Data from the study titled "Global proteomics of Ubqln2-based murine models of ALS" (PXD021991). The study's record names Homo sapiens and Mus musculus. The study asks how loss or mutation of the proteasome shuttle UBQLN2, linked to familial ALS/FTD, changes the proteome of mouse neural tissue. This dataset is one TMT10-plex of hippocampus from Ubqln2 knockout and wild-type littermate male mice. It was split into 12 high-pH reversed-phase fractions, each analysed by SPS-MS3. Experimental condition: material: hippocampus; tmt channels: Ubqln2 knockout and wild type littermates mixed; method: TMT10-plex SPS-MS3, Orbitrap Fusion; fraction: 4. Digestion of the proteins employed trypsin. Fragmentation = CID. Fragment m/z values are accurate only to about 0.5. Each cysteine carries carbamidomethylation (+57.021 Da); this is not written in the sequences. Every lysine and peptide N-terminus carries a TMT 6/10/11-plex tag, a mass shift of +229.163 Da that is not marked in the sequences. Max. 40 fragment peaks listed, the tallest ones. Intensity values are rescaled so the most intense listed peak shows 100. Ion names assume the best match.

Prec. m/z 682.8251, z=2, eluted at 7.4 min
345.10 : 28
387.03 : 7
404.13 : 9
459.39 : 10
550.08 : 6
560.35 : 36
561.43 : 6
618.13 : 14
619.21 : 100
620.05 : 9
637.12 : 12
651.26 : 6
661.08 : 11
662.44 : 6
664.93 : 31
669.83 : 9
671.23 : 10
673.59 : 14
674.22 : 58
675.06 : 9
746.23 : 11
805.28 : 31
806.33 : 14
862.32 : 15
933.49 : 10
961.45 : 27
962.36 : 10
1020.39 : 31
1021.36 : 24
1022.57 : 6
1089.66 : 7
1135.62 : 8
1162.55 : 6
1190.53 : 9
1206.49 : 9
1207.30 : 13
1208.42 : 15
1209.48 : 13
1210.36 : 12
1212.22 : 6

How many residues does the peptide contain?
Residues: 10.

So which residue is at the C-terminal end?
Arginine, R.

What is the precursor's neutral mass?
With 1.00728 as the proton mass, (m/z − 1.00728) × 2 = 1363.636 Da.

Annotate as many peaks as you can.
y3 404.13
y5 560.35
y7 746.23
y9 1020.39
b1 345.10
b2 459.39
b3 619.21
b5 805.28
b6 862.32
b7 961.45
b8 1089.66
b9 1190.53
y3-NH3 387.03
y6-H2O 671.23
a9 1162.55
precursor-H2O²⁺ 673.59
y5 13C 561.43
b3 13C 620.05
b5 13C 806.33
b7 13C 962.36
y9 13C 1021.36

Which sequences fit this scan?
DNCGEGVQTR
Reliability: 99%